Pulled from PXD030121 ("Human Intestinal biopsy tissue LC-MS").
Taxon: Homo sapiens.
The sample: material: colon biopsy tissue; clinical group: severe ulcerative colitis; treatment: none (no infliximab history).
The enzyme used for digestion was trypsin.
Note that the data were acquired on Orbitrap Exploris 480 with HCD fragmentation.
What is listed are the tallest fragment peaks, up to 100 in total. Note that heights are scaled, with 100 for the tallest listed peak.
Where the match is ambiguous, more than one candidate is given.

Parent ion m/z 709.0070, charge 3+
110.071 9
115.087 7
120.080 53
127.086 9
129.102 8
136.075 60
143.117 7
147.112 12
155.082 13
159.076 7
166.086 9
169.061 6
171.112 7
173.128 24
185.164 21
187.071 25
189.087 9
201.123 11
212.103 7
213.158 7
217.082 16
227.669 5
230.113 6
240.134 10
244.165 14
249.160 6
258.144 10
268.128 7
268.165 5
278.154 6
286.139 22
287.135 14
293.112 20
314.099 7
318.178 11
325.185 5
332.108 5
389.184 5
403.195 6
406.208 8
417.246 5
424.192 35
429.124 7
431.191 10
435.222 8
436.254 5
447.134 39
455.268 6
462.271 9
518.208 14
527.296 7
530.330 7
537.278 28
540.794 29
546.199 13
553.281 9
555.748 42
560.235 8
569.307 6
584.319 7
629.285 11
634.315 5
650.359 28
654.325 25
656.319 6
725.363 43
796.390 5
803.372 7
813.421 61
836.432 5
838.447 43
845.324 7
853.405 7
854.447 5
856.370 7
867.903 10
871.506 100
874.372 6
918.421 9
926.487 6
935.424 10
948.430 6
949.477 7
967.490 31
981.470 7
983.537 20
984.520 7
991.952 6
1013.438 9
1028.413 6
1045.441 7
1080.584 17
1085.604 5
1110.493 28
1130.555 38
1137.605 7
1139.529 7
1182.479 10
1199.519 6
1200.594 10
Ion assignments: 230.113 = y(2), 287.135 = y(3), 424.192 = y(4), 537.278 = y(5), 650.359 = y(6), 813.421 = y(7), 983.537 = y(9), 1080.584 = y(10), 540.794 = y(10)(2+), 1137.605 = y(11), 569.307 = y(11)(2+), 201.123 = b(2), 258.144 = b(3), 874.372 = b(9), 1045.441 = b(11), 1199.519 = b(13), 212.103 = y(2)-18, 796.390 = y(7)-17, 240.134 = b(3)-18, 856.370 = b(9)-18, 1028.413 = b(11)-17, 1182.479 = b(13)-17, 173.128 = a(2), 268.165 = internal LGP, 325.185 = internal GPGL, 527.296 = internal YLIH, 546.199 = internal PNSC[Carbamidomethyl]S, 110.071 = imm H, 136.075 = imm Y
Leading candidate: SLGPNSC[Carbamidomethyl]SANGPGLYLIHGPN
Assignment confidence: near certain
Alternative assignments: -
Modified residues: carbamidomethylation on C7; Elemental formula: C91H141N27O30S; Intensity explained: 32%; Bonds covered: 13 of 20; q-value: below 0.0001; Protein match: Hemopexin (HPX, P02790); Position in protein: 412-432; Protein's organism: Homo sapiens; Precursor neutral mass: 2123.999 Da; Peptide ends: one end was not made by the enzyme; Order not fixed by the main ion series: S1-L2, P4-A9, P20-N21